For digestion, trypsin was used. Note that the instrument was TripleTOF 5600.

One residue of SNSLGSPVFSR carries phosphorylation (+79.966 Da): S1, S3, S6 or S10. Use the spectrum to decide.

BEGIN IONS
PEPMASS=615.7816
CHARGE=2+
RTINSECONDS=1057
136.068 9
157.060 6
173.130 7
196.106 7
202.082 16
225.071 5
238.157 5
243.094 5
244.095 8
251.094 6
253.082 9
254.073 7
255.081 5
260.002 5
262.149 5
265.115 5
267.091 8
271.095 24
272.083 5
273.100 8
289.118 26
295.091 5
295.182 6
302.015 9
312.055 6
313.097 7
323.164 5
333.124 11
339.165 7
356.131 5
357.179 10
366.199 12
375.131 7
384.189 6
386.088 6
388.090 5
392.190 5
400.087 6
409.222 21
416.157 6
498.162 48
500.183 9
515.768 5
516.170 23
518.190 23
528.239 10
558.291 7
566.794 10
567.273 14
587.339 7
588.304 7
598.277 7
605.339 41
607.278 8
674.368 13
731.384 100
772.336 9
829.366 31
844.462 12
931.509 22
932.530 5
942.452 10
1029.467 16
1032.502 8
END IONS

The residue carrying it is S6: SNSLGS[+79.9663]PVFSR. Compatible with b3 at 289.118, y7 at 829.366 and y8 at 942.452: S6. Not compatible: S3. When tested against y2 at 262.149, y3 at 409.222 and y5 at 605.339, the placement at S6 holds and the placement at S10 does not. b2 at 202.082, b3 at 289.118 and y7 at 829.366 can be explained by S6 but not by S1.

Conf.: 99%
Marked peaks:
ion	m/z
y7-H3PO4	731.384
y5	605.339
y7	829.366
b3	289.118
y9-H3PO4	931.509
y3	409.222
b2	202.082
y9	1029.467
y6-H3PO4	674.368
y7-H3PO4(2+)	366.199
y8-H3PO4	844.462
prec-H3PO4(2+)	566.794
b6-H3PO4	528.239
y8	942.452
y6	772.336
prec-NH3(2+)	607.278
y5-H2O	587.339
y5-NH3	588.304
b4-H2O	384.189
y2	262.149
b3-NH3	272.083
y3-NH3	392.190